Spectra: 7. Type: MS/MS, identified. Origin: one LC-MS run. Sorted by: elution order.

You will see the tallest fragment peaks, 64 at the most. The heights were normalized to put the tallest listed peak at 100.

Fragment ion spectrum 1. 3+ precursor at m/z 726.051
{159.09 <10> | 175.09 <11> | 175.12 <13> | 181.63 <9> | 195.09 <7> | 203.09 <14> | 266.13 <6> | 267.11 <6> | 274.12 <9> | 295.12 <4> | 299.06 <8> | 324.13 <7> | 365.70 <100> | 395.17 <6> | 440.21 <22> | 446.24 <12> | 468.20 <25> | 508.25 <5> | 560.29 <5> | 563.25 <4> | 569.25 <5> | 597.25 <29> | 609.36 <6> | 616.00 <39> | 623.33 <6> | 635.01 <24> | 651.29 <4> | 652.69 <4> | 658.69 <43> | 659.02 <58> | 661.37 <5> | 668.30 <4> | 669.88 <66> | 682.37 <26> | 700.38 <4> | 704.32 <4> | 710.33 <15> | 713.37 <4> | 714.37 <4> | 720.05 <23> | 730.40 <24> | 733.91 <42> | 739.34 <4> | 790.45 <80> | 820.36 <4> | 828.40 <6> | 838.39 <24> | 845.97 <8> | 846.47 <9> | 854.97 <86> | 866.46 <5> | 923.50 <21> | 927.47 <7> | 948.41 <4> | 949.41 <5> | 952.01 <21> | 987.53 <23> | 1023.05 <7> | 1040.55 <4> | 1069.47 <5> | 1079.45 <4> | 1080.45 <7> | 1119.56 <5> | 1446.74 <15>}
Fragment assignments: a2 at 175.09, y1 at 175.12, b2 at 203.09, int. AGH at 266.13, int. HE at 267.11, b3 at 274.12, int. GHE at 324.13, y6^2 at 365.70, int. AGHE at 395.17, a5 at 440.21, y4 at 446.24, b5 at 468.20, int. HELQ at 508.25, b11^2 at 560.29, a6 at 569.25, b6 at 597.25, int. PLAIVD at 609.36, y17^3 at 635.01, y18^3 at 658.69, y18^3 iso1 at 659.02, y12-NH3^2 at 661.37, y12^2 at 669.88, y19^3 at 682.37, b7 at 710.33, y6-NH3 at 713.37, p-H2O^3 at 720.05, y6 at 730.40, y13^2 at 733.91, y14^2 at 790.45, y7-NH3 at 828.40, b8 at 838.39, y15-H2O^2 at 845.97, y15-NH3^2 at 846.47, y15^2 at 854.97, y16^2 at 923.50, y8-NH3 at 927.47, y17^2 at 952.01, y18^2 at 987.53, y19^2 at 1023.05, y9-NH3 at 1040.55, b11 at 1119.56, b14 at 1446.74
Call: MAAGHELQPLAIVDQRPSSR (secure)
Theoretical neutral mass: 2175.1219 Da | Explained intensity: 86% | Order not shown by the fragments: P9-A11, I12-D14, Q15-R16, P17-S19
Probably mixed in: HGGSPTNLGTWGSWAGPDHDK/3 at m/z 726.33, with b2 at 195.09, b7 at 651.29, y6 at 668.30, y7 at 739.34, y10 at 1069.47

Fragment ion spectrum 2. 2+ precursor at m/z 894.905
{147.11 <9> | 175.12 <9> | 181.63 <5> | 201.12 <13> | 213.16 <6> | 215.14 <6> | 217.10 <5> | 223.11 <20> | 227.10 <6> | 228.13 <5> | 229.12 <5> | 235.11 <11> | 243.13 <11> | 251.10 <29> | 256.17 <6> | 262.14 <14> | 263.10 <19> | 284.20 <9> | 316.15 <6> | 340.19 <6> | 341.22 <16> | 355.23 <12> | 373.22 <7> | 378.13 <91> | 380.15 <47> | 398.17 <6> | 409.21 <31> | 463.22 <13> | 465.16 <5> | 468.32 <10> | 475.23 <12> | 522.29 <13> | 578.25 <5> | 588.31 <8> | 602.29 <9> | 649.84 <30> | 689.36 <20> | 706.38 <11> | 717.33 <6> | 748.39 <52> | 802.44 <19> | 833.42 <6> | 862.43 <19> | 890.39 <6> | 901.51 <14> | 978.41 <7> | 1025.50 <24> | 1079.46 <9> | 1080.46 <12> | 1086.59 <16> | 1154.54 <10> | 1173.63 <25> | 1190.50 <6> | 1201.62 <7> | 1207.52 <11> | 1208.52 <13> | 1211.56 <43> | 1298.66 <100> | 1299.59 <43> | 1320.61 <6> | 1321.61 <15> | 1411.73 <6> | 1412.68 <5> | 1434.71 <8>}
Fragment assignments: y1 at 147.11, a2 at 235.11, y2 at 262.14, b2 at 263.10, int. DLS at 316.15, int. PEI at 340.19, b3 at 378.13, y3 at 409.21, y4 at 522.29, b5 at 578.25, y6 at 748.39, y7 at 862.43, y8 at 1025.50, y9 at 1154.54, y10 at 1211.56
Call: FDDLSGEYNPEIFDK (secure)
Theoretical neutral mass: 1787.7890 Da | Explained intensity: 34% | Order not shown by the fragments: F1-D2, L4-S5, P10-E11
Probably mixed in: VIAALLQTMEDQGNQR/2 at m/z 893.96, with y1 at 175.12, b2 at 213.16, b3 at 284.20, b4 at 355.23, b5 at 468.32, y6 at 717.33

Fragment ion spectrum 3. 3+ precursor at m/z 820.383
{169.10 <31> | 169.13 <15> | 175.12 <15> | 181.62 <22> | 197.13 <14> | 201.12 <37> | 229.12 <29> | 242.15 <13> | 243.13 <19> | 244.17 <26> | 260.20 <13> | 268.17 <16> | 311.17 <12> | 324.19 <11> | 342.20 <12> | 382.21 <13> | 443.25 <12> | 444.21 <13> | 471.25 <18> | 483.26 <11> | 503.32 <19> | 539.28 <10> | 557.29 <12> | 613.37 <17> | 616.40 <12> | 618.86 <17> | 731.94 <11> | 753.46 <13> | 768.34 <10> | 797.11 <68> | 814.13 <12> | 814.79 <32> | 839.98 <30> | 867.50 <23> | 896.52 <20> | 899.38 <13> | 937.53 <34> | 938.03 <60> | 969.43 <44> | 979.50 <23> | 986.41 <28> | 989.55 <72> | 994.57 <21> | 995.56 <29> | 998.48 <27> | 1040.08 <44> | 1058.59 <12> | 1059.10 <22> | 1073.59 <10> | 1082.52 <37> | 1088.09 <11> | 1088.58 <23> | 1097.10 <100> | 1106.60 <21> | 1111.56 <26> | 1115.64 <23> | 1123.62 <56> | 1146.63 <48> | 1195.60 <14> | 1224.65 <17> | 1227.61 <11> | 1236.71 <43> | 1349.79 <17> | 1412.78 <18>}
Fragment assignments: y1 at 175.12, y6 at 768.34, y7 at 899.38, b17^2 at 969.43, y8 at 986.41
Call: AEIQDMKQELSTVSMMDEFAR (probable)
Theoretical neutral mass: 2458.1178 Da | Explained intensity: 7% | Order not shown by the fragments: A1-V13, M16-D17, E18-A20

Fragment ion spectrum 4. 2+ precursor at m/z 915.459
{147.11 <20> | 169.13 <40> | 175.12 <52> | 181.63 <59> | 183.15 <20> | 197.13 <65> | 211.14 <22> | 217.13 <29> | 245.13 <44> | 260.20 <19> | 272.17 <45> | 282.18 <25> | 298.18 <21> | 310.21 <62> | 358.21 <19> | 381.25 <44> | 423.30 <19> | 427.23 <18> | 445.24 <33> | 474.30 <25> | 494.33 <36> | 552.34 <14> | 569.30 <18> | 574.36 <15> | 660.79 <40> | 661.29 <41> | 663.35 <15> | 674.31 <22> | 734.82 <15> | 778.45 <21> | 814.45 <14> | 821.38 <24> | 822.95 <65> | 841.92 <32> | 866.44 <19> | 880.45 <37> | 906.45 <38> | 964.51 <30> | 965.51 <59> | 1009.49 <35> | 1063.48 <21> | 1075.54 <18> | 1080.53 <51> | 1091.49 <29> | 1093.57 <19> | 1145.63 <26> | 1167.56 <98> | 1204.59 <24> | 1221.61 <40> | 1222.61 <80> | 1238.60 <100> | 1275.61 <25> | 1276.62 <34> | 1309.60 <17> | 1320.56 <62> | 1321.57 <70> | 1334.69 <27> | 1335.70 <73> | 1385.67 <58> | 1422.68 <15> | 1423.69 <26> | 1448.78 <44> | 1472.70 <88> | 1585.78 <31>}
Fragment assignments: y1 at 175.12, a2 at 217.13, b2 at 245.13, int. PLS at 298.18, b3 at 358.21, b4-H2O at 427.23, b4 at 445.24, y4 at 474.30, b6 at 663.35, y15^2 at 841.92, y7 at 880.45, p-H2O^2 at 906.45, y8 at 1009.49, y9 at 1080.53, y10 at 1167.56, y11 at 1238.60, y12 at 1385.67, y13 at 1472.70, y14 at 1585.78
Call: FPLSFASAEYQDVLSR (secure)
Theoretical neutral mass: 1828.8996 Da | Explained intensity: 35% | Order not shown by the fragments: Y10-D12, V13-S15
Probably mixed in: ALPVLIEQGEGFSQVLK/2 at m/z 914.52, with y1 at 147.11, y2 at 260.20, b3 at 282.18, b4 at 381.25, b5 at 494.33, y5 at 574.36, y7 at 778.45, y9 at 964.51, y11 at 1221.61, y12 at 1334.69

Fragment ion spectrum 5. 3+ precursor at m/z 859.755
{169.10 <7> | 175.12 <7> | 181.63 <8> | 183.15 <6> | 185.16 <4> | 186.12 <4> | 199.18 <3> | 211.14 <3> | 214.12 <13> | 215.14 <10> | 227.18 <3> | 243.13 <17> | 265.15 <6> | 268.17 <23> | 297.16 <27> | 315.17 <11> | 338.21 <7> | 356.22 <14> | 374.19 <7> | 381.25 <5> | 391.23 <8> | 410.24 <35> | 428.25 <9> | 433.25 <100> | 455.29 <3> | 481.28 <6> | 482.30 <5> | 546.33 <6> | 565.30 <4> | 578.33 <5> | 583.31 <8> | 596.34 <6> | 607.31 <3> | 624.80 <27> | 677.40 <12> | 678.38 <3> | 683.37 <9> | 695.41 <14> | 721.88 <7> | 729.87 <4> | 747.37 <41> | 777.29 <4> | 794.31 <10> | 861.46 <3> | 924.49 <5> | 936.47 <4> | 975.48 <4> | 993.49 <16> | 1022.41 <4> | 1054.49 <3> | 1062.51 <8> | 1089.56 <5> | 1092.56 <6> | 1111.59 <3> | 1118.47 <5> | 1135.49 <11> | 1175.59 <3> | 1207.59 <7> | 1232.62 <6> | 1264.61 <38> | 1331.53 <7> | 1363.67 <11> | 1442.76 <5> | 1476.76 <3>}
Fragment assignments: int. PIG at 268.17, y7^2 at 374.19, int. LPIG at 381.25, int. PIGLSD at 583.31, y7-CH4SO at 683.37, y14^2 at 721.88, y7 at 747.37, b6-NH3 at 777.29, b6 at 794.31, y9 at 975.48, b8 at 1022.41, y10 at 1062.51, b9-NH3 at 1118.47, b9 at 1135.49, y11 at 1175.59, y12 at 1232.62, y14 at 1442.76
Call: VYC[+57.0215]ENQPMLPIGLSDIPGEAM[+15.9949]VK (probable)
Theoretical neutral mass: 2576.2325 Da | Explained intensity: 24% | Order not shown by the fragments: V1-Q6, P7-M8, P10-I11, D15-I16, P17-K23
Probably mixed in: EILVGDVGDTITDPFK/2 at m/z 859.95, with b2 at 243.13, b3 at 356.22, y3 at 391.23, b4 at 455.29, y5 at 607.31, y8 at 936.47, y9 at 993.49, y10 at 1092.56, y11 at 1207.59, y12 at 1264.61, y13 at 1363.67, y14 at 1476.76

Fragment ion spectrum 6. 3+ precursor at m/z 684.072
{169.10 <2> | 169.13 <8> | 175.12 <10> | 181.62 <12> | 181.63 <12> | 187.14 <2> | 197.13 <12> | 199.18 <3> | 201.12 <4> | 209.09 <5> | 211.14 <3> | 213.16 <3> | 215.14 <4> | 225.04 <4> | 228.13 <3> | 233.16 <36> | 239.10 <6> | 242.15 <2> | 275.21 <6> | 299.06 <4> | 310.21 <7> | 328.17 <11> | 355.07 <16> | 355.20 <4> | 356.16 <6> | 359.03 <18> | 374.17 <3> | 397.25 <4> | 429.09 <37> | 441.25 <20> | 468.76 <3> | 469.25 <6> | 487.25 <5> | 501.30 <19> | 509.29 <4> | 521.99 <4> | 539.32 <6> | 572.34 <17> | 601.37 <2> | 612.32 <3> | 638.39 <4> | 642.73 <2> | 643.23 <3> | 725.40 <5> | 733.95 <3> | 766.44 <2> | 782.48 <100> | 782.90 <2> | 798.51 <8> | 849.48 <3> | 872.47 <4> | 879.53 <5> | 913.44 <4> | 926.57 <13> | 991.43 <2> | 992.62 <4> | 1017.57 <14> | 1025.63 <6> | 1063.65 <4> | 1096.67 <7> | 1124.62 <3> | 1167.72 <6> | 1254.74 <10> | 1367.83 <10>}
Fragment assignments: int. AP at 169.10, int. PV-CO at 169.13, int. PV at 197.13, int. LS at 201.12, b2-H2O at 209.09, int. IP at 211.14, int. VL at 213.16, int. VQ at 228.13, y4-H2O^2 at 242.15, y2 at 275.21, int. IPV at 310.21, int. PEK at 355.20, b3-H2O at 356.16, b3 at 374.17, int. PVLS at 397.25, b4-H2O at 469.25, b4 at 487.25, y4 at 501.30, int. PVLSAA at 539.32, y5 at 572.34, y14^2 at 733.95, y15^2 at 782.48, y7 at 798.51, y8 at 926.57, y9 at 1025.63, y10 at 1096.67, y11 at 1167.72, y12 at 1254.74, y13 at 1367.83
Call: EPFIPVLSAAVQLIAPEKK (secure)
Theoretical neutral mass: 2049.1874 Da | Explained intensity: 51% | Order not shown by the fragments: E1-F3, P16-E17

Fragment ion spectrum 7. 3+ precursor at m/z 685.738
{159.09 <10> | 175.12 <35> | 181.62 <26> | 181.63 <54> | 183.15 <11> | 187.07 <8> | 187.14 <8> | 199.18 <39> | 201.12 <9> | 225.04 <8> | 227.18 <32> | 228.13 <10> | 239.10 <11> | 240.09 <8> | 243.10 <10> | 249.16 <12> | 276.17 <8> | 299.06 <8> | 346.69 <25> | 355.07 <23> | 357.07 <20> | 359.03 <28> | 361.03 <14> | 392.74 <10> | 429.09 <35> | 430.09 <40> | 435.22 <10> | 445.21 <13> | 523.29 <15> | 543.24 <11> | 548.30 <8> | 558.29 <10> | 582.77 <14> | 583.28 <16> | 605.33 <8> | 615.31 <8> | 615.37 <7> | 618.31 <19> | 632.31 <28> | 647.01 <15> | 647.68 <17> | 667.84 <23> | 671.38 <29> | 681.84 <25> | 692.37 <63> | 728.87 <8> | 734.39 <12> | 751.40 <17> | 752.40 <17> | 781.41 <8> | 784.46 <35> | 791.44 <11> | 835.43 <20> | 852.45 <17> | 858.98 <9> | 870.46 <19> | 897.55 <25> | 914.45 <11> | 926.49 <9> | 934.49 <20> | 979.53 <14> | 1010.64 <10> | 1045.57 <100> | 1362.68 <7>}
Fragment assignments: imm W at 159.09, a2 at 199.18, b2 at 227.18, y4 at 435.22, int. PSLM[+15.9949] at 445.21, y9^2 at 523.29, y5 at 548.30, int. PSLM[+15.9949]L at 558.29, int. PSLM[+15.9949]LL at 671.38, y6 at 734.39, b7 at 784.46, y7 at 835.43, b8 at 897.55, b9 at 1010.64, y9 at 1045.57
Call: IIIPSLM[+15.9949]LLPLTWLSSNK (probable)
Theoretical neutral mass: 2054.1850 Da | Explained intensity: 30% | Order not shown by the fragments: I3-M7, P10-L11, S15-K18

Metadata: Sample: Cricetulus griseus. Sample details: strain: CHO-K1GS (non-antibody producing); material: cell pellet; medium: CD FortiCHO with 4 mM L-glutamine; treatment: cycloheximide before harvest; dose: 100 µg/ml for 5 min; time: 96 h (exponential phase). Proteins were proteolysed with trypsin. These are HCD spectra acquired on Orbitrap Eclipse.